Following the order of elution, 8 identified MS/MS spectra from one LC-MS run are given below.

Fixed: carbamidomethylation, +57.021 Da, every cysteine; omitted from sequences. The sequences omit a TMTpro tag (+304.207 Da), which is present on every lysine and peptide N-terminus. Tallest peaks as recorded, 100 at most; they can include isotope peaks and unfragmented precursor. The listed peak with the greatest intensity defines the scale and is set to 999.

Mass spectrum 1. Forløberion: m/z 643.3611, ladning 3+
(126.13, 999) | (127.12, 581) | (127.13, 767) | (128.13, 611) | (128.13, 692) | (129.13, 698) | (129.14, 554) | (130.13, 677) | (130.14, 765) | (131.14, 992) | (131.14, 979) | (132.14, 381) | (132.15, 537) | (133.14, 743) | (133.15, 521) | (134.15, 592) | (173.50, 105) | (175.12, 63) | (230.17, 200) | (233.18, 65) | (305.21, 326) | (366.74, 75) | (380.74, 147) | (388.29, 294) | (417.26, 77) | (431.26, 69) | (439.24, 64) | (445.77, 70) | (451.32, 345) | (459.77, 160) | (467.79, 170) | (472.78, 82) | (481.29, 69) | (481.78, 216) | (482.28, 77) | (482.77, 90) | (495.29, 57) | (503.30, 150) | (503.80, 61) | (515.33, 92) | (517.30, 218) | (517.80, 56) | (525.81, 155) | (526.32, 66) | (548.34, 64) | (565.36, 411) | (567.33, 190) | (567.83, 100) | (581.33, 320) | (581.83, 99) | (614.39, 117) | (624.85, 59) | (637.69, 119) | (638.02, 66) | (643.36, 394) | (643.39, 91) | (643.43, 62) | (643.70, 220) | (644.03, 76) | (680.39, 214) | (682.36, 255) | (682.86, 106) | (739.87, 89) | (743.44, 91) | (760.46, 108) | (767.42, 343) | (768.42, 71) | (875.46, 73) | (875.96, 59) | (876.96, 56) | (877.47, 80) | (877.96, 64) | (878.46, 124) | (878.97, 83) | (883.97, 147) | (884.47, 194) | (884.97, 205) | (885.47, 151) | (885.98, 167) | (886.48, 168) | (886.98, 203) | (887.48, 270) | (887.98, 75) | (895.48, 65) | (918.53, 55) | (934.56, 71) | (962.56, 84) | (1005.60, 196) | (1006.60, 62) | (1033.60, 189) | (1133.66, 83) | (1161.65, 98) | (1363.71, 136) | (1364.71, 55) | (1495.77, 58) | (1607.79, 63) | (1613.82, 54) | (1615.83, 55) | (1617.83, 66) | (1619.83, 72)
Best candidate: RAVETTAQSDNK
Confidence: 0.99
Matched peaks: 126.13 (reporter ion), 127.12 (reporter ion), 127.13 (reporter ion), 128.13 (reporter ion), 128.13 (reporter ion), 129.13 (reporter ion), 129.14 (reporter ion), 130.13 (reporter ion), 130.14 (reporter ion), 131.14 (reporter ion), 131.14 (reporter ion), 132.14 (reporter ion), 132.15 (reporter ion), 133.14 (reporter ion), 133.15 (reporter ion), 134.15 (reporter ion), 305.21 (tag ion), 380.74 (b4(2+)), 431.26 (b5(2+)), 439.24 (y5-18(2+)), 451.32 (y1), 472.78 (b6-18(2+)), 481.78 (b6(2+)), 482.28 (b6(2+) M+1), 515.33 (b2-17), 517.30 (b7(2+)), 517.80 (b7(2+) M+1), 548.34 (y2-17), 565.36 (y2), 581.33 (b8(2+)), 581.83 (b8(2+) M+1), 614.39 (b3-17), 624.85 (b9(2+)), 637.69 (precursor-17(3+)), 638.02 (precursor-17(3+) M+1), 643.36 (precursor(3+)), 643.70 (precursor(3+) M+1), 644.03 (precursor(3+) M+2), 680.39 (y3), 682.36 (b10(2+)), 682.86 (b10(2+) M+1), 743.44 (b4-17), 760.46 (b4), 767.42 (y4), 768.42 (y4 M+1), 877.47 (y5-18), 878.46 (y5-17), 895.48 (y5), 934.56 (a6), 962.56 (b6), 1005.60 (a7), 1006.60 (a7 M+1), 1033.60 (b7), 1133.66 (a8), 1161.65 (b8), 1363.71 (b10), 1364.71 (b10 M+1)

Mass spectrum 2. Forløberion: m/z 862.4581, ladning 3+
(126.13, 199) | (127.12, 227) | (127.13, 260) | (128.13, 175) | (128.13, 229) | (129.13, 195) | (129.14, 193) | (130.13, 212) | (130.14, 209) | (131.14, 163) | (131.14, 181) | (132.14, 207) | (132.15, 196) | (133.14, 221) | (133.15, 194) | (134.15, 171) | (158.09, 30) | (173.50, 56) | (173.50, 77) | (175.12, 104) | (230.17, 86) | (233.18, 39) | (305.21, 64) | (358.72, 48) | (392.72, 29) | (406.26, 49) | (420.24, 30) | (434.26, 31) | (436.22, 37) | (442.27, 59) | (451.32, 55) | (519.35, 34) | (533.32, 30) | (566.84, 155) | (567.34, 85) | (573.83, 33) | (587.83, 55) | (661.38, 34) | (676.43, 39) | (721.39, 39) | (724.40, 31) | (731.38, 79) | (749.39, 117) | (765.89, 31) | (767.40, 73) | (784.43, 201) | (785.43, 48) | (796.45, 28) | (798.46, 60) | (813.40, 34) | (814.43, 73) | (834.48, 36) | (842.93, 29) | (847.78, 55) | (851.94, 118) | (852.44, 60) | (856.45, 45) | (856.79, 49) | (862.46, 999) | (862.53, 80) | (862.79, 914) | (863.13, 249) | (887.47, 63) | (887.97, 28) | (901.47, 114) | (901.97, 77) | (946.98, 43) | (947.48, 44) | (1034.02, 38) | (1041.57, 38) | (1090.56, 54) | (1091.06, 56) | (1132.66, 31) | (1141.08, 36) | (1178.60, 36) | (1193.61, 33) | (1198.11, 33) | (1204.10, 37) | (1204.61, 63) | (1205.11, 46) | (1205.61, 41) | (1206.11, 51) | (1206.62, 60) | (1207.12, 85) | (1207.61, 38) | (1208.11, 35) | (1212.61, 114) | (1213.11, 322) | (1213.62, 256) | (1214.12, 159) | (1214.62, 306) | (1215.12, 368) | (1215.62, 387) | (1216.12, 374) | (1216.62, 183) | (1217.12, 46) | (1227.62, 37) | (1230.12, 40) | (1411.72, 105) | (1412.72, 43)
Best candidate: TLSSPNNRPSGEASVPPTSAVGR
Confidence: 0.99
Matched peaks: 126.13 (reporter ion), 127.12 (reporter ion), 127.13 (reporter ion), 128.13 (reporter ion), 128.13 (reporter ion), 129.13 (reporter ion), 129.14 (reporter ion), 130.13 (reporter ion), 130.14 (reporter ion), 131.14 (reporter ion), 131.14 (reporter ion), 132.14 (reporter ion), 132.15 (reporter ion), 133.14 (reporter ion), 133.15 (reporter ion), 134.15 (reporter ion), 158.09 (y1-17), 175.12 (y1), 305.21 (tag ion), 392.72 (y8(2+)), 406.26 (b1), 519.35 (b2), 587.83 (b8(2+)), 767.40 (y8-17), 784.43 (y8), 785.43 (y8 M+1), 842.93 (b14-18(2+)), 851.94 (b14(2+)), 852.44 (b14(2+) M+1), 856.45 (precursor-18(3+)), 856.79 (precursor-18(3+) M+1), 862.46 (precursor(3+)), 862.79 (precursor(3+) M+1), 863.13 (precursor(3+) M+2), 887.47 (b6-17), 901.47 (b15(2+)), 901.97 (b15(2+) M+1), 946.98 (y19(2+)), 947.48 (y19(2+) M+1), 1034.02 (y21(2+)), 1041.57 (y11), 1090.56 (y22(2+)), 1091.06 (y22(2+) M+1), 1411.72 (y15), 1412.72 (y15 M+1)

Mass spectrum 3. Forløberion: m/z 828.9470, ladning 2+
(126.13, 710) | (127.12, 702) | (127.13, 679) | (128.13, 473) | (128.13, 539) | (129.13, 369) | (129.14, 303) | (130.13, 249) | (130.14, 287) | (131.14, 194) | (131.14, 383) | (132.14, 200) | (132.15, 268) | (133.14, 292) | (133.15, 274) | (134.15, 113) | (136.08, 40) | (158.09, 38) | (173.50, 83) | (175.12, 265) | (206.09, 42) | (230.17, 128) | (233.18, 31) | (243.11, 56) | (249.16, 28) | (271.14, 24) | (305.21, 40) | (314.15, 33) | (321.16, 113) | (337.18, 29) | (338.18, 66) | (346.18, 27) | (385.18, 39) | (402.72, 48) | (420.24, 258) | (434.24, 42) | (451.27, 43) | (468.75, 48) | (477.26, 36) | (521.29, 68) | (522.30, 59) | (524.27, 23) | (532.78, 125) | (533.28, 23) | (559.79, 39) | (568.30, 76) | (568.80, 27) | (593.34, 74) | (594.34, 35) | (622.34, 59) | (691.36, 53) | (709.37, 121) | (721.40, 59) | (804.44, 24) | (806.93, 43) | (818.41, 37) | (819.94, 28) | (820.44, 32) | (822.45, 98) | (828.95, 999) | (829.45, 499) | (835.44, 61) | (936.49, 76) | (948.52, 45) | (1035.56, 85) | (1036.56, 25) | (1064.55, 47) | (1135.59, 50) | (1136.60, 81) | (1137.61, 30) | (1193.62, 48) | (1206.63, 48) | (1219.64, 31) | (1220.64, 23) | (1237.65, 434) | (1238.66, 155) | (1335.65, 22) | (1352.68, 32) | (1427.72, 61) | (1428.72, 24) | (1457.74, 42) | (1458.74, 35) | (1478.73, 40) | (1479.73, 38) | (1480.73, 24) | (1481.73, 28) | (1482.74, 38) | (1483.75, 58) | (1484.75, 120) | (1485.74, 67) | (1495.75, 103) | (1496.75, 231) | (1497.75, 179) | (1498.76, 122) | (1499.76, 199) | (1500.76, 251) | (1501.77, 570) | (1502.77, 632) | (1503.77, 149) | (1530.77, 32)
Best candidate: DTTSLNQAALYR
Confidence: 0.99
Matched peaks: 126.13 (reporter ion), 127.12 (reporter ion), 127.13 (reporter ion), 128.13 (reporter ion), 128.13 (reporter ion), 129.13 (reporter ion), 129.14 (reporter ion), 130.13 (reporter ion), 130.14 (reporter ion), 131.14 (reporter ion), 131.14 (reporter ion), 132.14 (reporter ion), 132.15 (reporter ion), 133.14 (reporter ion), 133.15 (reporter ion), 134.15 (reporter ion), 136.08 (imm Y), 158.09 (y1-17), 175.12 (y1), 271.14 (int. QAA), 305.21 (tag ion), 314.15 (int. NQA), 321.16 (y2-17), 338.18 (y2), 385.18 (int. NQAA), 420.24 (b1), 434.24 (y3-17), 451.27 (y3), 521.29 (b2), 522.30 (y4), 593.34 (y5), 594.34 (y5 M+1), 622.34 (b3), 691.36 (b4-18), 709.37 (b4), 721.40 (y6), 804.44 (b5-18), 818.41 (y7-17), 819.94 (precursor-18(2+)), 820.44 (precursor-17(2+)), 822.45 (b5), 828.95 (precursor(2+)), 829.45 (precursor(2+) M+1), 835.44 (y7), 936.49 (b6), 948.52 (y8), 1035.56 (y9), 1036.56 (a7), 1064.55 (b7), 1135.59 (b8), 1136.60 (y10), 1137.61 (y10 M+1), 1206.63 (b9), 1219.64 (y11-18), 1220.64 (y11-18 M+1), 1237.65 (y11), 1238.66 (y11 M+1)

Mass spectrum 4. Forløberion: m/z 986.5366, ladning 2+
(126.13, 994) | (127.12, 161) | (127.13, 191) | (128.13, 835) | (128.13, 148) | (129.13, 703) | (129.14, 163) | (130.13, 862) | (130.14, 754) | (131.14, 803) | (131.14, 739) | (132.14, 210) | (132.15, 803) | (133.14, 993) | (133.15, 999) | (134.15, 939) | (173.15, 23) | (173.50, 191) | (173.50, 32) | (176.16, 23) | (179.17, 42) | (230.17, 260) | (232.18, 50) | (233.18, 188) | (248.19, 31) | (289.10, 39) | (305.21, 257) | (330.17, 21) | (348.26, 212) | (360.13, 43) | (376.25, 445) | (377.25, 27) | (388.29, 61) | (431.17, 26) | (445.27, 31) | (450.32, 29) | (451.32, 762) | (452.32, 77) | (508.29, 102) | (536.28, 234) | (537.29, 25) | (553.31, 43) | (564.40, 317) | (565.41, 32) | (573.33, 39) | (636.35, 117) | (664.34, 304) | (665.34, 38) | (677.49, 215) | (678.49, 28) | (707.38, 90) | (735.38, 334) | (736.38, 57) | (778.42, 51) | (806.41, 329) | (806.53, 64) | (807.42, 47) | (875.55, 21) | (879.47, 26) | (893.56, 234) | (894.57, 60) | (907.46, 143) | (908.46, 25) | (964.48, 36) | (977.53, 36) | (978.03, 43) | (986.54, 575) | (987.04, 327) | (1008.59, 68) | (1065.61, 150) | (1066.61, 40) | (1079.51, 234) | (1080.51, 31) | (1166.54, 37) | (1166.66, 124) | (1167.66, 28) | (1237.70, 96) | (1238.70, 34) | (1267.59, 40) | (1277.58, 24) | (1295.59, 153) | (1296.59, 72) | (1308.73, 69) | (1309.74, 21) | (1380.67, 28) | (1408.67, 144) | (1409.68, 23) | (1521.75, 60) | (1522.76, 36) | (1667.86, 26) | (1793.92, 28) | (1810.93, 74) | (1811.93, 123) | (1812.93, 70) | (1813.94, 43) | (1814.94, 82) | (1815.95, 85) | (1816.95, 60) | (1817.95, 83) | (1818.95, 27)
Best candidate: ACQAATGDSELLK
Confidence: 0.99
Matched peaks: 126.13 (reporter ion), 127.12 (reporter ion), 127.13 (reporter ion), 128.13 (reporter ion), 128.13 (reporter ion), 129.13 (reporter ion), 129.14 (reporter ion), 130.13 (reporter ion), 130.14 (reporter ion), 131.14 (reporter ion), 131.14 (reporter ion), 132.14 (reporter ion), 132.15 (reporter ion), 133.14 (reporter ion), 133.15 (reporter ion), 134.15 (reporter ion), 289.10 (int. CQ), 305.21 (tag ion), 330.17 (int. SEL), 348.26 (a1), 360.13 (int. CQA), 376.25 (b1), 377.25 (b1 M+1), 431.17 (int. CQAA), 451.32 (y1), 452.32 (y1 M+1), 508.29 (a2), 536.28 (b2), 537.29 (b2 M+1), 564.40 (y2), 565.41 (y2 M+1), 636.35 (a3), 664.34 (b3), 665.34 (b3 M+1), 677.49 (y3), 678.49 (y3 M+1), 707.38 (a4), 735.38 (b4), 736.38 (b4 M+1), 778.42 (a5), 806.41 (b5), 806.53 (y4), 807.42 (b5 M+1), 875.55 (y5-18), 879.47 (a6), 893.56 (y5), 894.57 (y5 M+1), 907.46 (b6), 908.46 (b6 M+1), 964.48 (b7), 977.53 (precursor-18(2+)), 978.03 (precursor-18(2+) M+1), 986.54 (precursor(2+)), 987.04 (precursor(2+) M+1), 1008.59 (y6), 1065.61 (y7), 1066.61 (y7 M+1), 1079.51 (b8), 1080.51 (b8 M+1), 1166.54 (b9), 1166.66 (y8), 1167.66 (y8 M+1), 1237.70 (y9), 1238.70 (y9 M+1), 1267.59 (a10), 1277.58 (b10-18), 1295.59 (b10), 1296.59 (b10 M+1), 1308.73 (y10), 1309.74 (y10 M+1), 1380.67 (a11), 1408.67 (b11), 1409.68 (b11 M+1), 1521.75 (b12), 1522.76 (b12 M+1)

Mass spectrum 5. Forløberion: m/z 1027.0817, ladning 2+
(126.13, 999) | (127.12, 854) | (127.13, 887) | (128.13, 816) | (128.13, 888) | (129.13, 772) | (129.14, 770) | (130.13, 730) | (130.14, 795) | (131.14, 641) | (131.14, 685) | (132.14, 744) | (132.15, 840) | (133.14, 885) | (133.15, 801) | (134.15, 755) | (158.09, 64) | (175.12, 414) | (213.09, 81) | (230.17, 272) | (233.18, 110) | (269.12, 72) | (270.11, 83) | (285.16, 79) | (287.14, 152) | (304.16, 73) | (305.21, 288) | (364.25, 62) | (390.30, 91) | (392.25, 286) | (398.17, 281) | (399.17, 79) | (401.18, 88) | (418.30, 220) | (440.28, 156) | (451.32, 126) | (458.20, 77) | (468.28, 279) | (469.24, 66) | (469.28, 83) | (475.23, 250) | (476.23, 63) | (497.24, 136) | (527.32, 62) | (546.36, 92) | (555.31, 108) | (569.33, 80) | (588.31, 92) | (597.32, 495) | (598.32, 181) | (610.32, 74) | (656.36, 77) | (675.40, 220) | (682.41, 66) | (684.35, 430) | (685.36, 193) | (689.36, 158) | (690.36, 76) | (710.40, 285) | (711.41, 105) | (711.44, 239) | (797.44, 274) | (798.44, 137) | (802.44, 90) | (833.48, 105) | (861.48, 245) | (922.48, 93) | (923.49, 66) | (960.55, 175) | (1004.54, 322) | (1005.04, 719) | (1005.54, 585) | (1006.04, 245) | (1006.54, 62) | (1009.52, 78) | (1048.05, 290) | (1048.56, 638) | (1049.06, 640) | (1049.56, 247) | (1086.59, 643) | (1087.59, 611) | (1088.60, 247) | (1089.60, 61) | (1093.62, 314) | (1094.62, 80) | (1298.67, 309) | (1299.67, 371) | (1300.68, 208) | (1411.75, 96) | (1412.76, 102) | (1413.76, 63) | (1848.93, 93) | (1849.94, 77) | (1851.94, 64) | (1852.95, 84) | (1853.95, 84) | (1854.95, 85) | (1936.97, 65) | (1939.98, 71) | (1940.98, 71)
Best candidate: IQEWVPPSTPYK
Confidence: 0.90
Matched peaks: 126.13 (reporter ion), 127.12 (reporter ion), 127.13 (reporter ion), 128.13 (reporter ion), 128.13 (reporter ion), 129.13 (reporter ion), 129.14 (reporter ion), 130.13 (reporter ion), 130.14 (reporter ion), 131.14 (reporter ion), 131.14 (reporter ion), 132.14 (reporter ion), 132.15 (reporter ion), 133.14 (reporter ion), 133.15 (reporter ion), 134.15 (reporter ion), 305.21 (tag ion), 390.30 (a1), 418.30 (b1), 451.32 (y1), 546.36 (b2), 675.40 (b3), 711.44 (y3), 833.48 (a4), 861.48 (b4), 960.55 (b5), 1093.62 (y7), 1094.62 (y7 M+1)

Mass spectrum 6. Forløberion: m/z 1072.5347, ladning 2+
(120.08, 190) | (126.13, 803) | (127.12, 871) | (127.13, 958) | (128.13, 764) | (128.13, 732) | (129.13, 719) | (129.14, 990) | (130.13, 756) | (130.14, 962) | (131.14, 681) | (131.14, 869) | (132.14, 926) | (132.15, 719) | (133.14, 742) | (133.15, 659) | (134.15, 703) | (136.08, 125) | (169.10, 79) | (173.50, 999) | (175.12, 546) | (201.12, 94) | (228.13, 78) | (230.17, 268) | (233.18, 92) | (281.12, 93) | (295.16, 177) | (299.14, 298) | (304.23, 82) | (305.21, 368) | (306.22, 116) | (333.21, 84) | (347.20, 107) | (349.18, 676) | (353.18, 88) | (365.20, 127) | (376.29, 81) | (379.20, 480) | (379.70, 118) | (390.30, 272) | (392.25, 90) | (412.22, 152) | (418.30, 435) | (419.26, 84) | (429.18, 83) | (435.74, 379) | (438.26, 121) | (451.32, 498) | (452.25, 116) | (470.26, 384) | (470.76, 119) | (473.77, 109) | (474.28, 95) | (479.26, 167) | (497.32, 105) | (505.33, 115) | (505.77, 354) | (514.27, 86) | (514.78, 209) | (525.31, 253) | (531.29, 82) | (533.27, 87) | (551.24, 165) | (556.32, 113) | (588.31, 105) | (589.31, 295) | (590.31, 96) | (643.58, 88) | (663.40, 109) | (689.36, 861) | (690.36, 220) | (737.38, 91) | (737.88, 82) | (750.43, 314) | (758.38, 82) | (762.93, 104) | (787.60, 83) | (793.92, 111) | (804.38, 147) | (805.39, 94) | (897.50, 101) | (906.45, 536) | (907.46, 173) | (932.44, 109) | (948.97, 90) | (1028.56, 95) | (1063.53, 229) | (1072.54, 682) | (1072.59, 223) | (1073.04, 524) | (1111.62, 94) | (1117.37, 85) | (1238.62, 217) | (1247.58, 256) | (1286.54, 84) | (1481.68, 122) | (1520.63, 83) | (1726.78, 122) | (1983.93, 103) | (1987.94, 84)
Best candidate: LSTGSFPEDLLESDSSR
Confidence: 0.99
Matched peaks: 120.08 (imm F), 126.13 (reporter ion), 127.12 (reporter ion), 127.13 (reporter ion), 128.13 (reporter ion), 128.13 (reporter ion), 129.13 (reporter ion), 129.14 (reporter ion), 130.13 (reporter ion), 130.14 (reporter ion), 131.14 (reporter ion), 131.14 (reporter ion), 132.14 (reporter ion), 132.15 (reporter ion), 133.14 (reporter ion), 133.15 (reporter ion), 134.15 (reporter ion), 175.12 (y1), 305.21 (tag ion), 306.22 (tag ion M+1), 349.18 (y3), 390.30 (a1), 418.30 (b1), 505.33 (b2), 551.24 (y5), 663.40 (b4), 750.43 (b5), 897.50 (b6), 906.45 (y8), 907.46 (y8 M+1), 1063.53 (precursor-18(2+)), 1072.54 (precursor(2+)), 1073.04 (precursor(2+) M+1), 1238.62 (b9), 1247.58 (y11), 1481.68 (y13), 1726.78 (y16)

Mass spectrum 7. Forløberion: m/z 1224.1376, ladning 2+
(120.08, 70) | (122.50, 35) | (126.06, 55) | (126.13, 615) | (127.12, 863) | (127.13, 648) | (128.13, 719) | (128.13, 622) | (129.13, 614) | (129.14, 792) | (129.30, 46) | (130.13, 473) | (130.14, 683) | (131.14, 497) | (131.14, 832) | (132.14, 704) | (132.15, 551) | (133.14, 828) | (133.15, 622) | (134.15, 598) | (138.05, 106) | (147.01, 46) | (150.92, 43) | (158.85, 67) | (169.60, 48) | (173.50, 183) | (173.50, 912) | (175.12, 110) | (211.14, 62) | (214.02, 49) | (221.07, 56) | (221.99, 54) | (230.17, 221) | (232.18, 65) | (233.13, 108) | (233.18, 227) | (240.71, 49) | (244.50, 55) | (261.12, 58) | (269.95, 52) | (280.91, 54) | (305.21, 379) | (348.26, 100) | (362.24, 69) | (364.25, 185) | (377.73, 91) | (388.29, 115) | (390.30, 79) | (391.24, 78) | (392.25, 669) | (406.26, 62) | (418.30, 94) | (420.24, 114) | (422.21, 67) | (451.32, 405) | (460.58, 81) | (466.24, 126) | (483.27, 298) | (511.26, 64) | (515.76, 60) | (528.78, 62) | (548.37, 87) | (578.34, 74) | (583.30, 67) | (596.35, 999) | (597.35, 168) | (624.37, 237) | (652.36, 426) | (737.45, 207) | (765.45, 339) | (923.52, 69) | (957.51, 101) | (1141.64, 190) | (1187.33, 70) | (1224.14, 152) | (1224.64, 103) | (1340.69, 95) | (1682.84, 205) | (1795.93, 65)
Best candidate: SPYLPAEEDALFVDLPGGPR
Confidence: 0.90
Matched peaks: 120.08 (imm F), 126.13 (reporter ion), 127.12 (reporter ion), 127.13 (reporter ion), 128.13 (reporter ion), 128.13 (reporter ion), 129.13 (reporter ion), 129.14 (reporter ion), 130.13 (reporter ion), 130.14 (reporter ion), 131.14 (reporter ion), 131.14 (reporter ion), 132.14 (reporter ion), 132.15 (reporter ion), 133.14 (reporter ion), 133.15 (reporter ion), 134.15 (reporter ion), 175.12 (y1), 211.14 (int. LP), 233.13 (int. PY-28), 261.12 (int. PY), 305.21 (tag ion), 364.25 (a1), 392.25 (b1), 466.24 (y5-17), 483.27 (y5), 596.35 (y6), 597.35 (y6 M+1), 624.37 (a3), 652.36 (b3), 737.45 (a4), 765.45 (b4), 957.51 (y9), 1141.64 (y11), 1224.14 (precursor(2+)), 1224.64 (precursor(2+) M+1), 1682.84 (y16), 1795.93 (y17)

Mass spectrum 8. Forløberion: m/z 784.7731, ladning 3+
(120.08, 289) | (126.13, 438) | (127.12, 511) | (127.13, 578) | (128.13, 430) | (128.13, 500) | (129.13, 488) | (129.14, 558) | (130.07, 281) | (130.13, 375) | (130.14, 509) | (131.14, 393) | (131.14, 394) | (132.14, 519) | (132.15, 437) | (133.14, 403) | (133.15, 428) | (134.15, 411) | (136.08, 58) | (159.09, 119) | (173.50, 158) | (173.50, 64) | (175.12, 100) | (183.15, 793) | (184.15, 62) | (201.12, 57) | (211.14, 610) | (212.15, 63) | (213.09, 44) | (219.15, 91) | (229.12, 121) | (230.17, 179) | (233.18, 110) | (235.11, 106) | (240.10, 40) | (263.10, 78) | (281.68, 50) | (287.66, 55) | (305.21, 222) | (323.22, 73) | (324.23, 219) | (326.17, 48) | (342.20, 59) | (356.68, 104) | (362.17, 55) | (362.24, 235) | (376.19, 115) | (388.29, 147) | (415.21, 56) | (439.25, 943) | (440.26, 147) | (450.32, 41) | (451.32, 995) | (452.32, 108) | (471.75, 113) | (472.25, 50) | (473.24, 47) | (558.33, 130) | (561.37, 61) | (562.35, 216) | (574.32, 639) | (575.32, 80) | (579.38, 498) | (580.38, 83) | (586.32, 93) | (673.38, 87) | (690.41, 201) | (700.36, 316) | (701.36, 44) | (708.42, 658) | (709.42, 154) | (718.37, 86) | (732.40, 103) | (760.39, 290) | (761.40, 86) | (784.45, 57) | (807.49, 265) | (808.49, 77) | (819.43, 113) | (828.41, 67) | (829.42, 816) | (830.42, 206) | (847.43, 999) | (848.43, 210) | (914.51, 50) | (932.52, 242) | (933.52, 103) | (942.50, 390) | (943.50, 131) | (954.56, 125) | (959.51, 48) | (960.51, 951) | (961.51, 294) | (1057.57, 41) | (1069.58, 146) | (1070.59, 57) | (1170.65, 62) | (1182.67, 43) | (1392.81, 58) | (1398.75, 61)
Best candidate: GPDWSIPILDFVEQK
Confidence: 0.99
Matched peaks: 120.08 (imm F), 126.13 (reporter ion), 127.12 (reporter ion), 127.13 (reporter ion), 128.13 (reporter ion), 128.13 (reporter ion), 129.13 (reporter ion), 129.14 (reporter ion), 130.13 (reporter ion), 130.14 (reporter ion), 131.14 (reporter ion), 131.14 (reporter ion), 132.14 (reporter ion), 132.15 (reporter ion), 133.14 (reporter ion), 133.15 (reporter ion), 134.15 (reporter ion), 159.09 (imm W), 183.15 (int. IP-28), 184.15 (int. IP-28 M+1), 201.12 (int. SI), 211.14 (int. IP), 212.15 (int. IP M+1), 213.09 (int. PD), 229.12 (int. LD), 235.11 (int. DF-28), 263.10 (int. DF), 281.68 (y2-17(2+)), 305.21 (tag ion), 324.23 (int. IPI), 342.20 (int. ILD), 362.17 (int. DFV), 362.24 (b1), 376.19 (int. LDF), 439.25 (int. PILD), 440.26 (int. PILD M+1), 451.32 (y1), 452.32 (y1 M+1), 561.37 (y2-18), 562.35 (y2-17), 574.32 (b3), 575.32 (b3 M+1), 579.38 (y2), 580.38 (y2 M+1), 586.32 (int. PILDF), 690.41 (y3-18), 708.42 (y3), 709.42 (y3 M+1), 732.40 (a4), 760.39 (b4), 761.40 (b4 M+1), 807.49 (y4), 808.49 (y4 M+1), 819.43 (a5), 829.42 (b5-18), 830.42 (b5-18 M+1), 847.43 (b5), 848.43 (b5 M+1), 932.52 (a6), 933.52 (a6 M+1), 942.50 (b6-18), 943.50 (b6-18 M+1), 954.56 (y5), 960.51 (b6), 961.51 (b6 M+1), 1057.57 (b7), 1069.58 (y6), 1070.59 (y6 M+1), 1170.65 (b8), 1182.67 (y7), 1392.81 (y9), 1398.75 (b10)

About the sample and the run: The sample comes from Rattus norvegicus. Conditions of this sample: material: whole brain. Enzyme: trypsin. Tandem mass spectra were obtained on Orbitrap Fusion by means of HCD fragmentation.